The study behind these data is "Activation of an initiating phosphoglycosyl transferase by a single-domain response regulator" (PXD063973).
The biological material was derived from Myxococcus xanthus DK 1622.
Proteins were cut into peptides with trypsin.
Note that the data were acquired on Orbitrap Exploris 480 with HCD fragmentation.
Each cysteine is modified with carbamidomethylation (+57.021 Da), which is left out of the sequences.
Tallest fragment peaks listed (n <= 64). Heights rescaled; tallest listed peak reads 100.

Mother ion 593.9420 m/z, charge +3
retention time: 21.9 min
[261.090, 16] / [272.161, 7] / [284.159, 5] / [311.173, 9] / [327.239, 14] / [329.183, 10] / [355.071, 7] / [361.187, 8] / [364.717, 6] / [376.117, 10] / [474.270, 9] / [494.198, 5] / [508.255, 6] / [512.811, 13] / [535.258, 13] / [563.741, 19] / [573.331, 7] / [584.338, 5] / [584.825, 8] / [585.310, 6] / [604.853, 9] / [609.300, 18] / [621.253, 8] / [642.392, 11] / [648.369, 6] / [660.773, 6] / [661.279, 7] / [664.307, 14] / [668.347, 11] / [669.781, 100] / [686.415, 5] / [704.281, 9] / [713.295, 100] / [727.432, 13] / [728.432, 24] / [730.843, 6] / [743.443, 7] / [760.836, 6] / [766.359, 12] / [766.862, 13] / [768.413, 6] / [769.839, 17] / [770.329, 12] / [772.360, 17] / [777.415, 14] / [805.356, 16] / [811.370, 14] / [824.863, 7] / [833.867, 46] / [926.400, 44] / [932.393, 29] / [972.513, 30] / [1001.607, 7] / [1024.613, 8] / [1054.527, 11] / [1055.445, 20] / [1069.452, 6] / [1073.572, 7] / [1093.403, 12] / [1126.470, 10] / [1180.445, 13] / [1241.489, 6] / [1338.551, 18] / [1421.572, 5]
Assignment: LGALSPDGHCYTFDAR - 99%
Formula: C77H114N22O25S | Precursor mass error: -0.3 ppm | Cleavages seen: 13 of 15 | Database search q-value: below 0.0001 | From protein: Polyketide synthase type I (MXAN_4530, Q1D3S5) | Residues: 378-393
Assigned peaks:
[261.090, 16] ? / [272.161, 7] int(ALS) / [284.159, 5] ? / [311.173, 9] ? / [327.239, 14] ? / [329.183, 10] int(GALS) / [355.071, 7] ? / [361.187, 8] y3 / [364.717, 6] ? / [376.117, 10] ? / [474.270, 9] ? / [494.198, 5] ? / [508.255, 6] y4 / [512.811, 13] ? / [535.258, 13] ? / [563.741, 19] y9++ / [573.331, 7] ? / [584.338, 5] ? / [584.825, 8] ? / [585.310, 6] ? / [604.853, 9] ? / [609.300, 18] y5 / [621.253, 8] y10++ / [642.392, 11] ? / [648.369, 6] ? / [660.773, 6] y11-H2O++ / [661.279, 7] y11-H2O++ 13C / [664.307, 14] ? / [668.347, 11] ? / [669.781, 100] y11++ / [686.415, 5] ? / [704.281, 9] ? / [713.295, 100] y12++ / [727.432, 13] ? / [728.432, 24] ? / [730.843, 6] ? / [743.443, 7] ? / [760.836, 6] y13-H2O++ / [766.359, 12] ? / [766.862, 13] ? / [768.413, 6] ? / [769.839, 17] y13++ / [770.329, 12] ? / [772.360, 17] y6 / [777.415, 14] ? / [805.356, 16] y14++ / [811.370, 14] ? / [824.863, 7] y15-H2O++ / [833.867, 46] y15++ / [926.400, 44] ? / [932.393, 29] y7 / [972.513, 30] ? / [1001.607, 7] ? / [1024.613, 8] ? / [1054.527, 11] ? / [1055.445, 20] ? / [1069.452, 6] y8 / [1073.572, 7] ? / [1093.403, 12] ? / [1126.470, 10] y9 / [1180.445, 13] ? / [1241.489, 6] y10 / [1338.551, 18] y11 / [1421.572, 5] ?
Looks chimeric with: MEDFESSWR [z=2] - b2 261.090, b3 376.117, y4 535.258, y5 664.307, y6 811.370, y7 926.400, y8 1055.445